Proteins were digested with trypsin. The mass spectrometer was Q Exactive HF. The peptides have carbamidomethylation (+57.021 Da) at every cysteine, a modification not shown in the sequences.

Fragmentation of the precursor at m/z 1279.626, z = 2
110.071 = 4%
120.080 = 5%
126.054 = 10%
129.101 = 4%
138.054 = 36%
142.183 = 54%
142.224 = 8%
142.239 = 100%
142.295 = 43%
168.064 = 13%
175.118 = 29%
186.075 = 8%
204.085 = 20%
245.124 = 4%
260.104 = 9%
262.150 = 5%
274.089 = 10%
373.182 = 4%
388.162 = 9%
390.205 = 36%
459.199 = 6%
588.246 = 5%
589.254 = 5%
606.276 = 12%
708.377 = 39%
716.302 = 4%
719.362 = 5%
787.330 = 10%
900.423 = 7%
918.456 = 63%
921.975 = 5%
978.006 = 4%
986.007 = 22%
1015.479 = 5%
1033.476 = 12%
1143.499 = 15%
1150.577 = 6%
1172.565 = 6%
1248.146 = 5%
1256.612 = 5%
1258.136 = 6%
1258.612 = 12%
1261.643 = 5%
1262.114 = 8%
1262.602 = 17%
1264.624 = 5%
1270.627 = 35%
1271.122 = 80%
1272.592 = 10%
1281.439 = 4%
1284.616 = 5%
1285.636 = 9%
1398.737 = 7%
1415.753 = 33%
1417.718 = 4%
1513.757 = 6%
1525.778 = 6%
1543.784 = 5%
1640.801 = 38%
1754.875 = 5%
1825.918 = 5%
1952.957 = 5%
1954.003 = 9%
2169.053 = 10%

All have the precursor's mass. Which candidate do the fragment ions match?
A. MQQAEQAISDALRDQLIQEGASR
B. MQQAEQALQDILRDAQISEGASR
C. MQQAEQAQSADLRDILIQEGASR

(B)

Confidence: 90%
Explained peaks: 175.118 = y1, 245.124 = y2-NH3, 260.104 = b2, 262.150 = y2, 373.182 = y4-NH3, 388.162 = b3, 390.205 = y4, 459.199 = b4, 588.246 = b5, 589.254 = y6-NH3, 606.276 = y6, 708.377 = y13²⁺, 716.302 = b6, 719.362 = y7, 787.330 = b7, 900.423 = b8, 918.456 = y9, 921.975 = y17²⁺, 986.007 = y18²⁺, 1015.479 = y10-H2O, 1033.476 = y10, 1143.499 = b10, 1172.565 = y11-NH3, 1256.612 = b11, 1270.627 = p-H2O²⁺, 1271.122 = p-NH3²⁺, 1285.636 = y12-NH3, 1398.737 = y13-NH3, 1415.753 = y13, 1513.757 = y14-NH3, 1525.778 = b13, 1640.801 = b14, 1754.875 = y16-NH3, 1825.918 = y17-NH3, 1952.957 = b17, 1954.003 = y18-NH3, 2169.053 = b19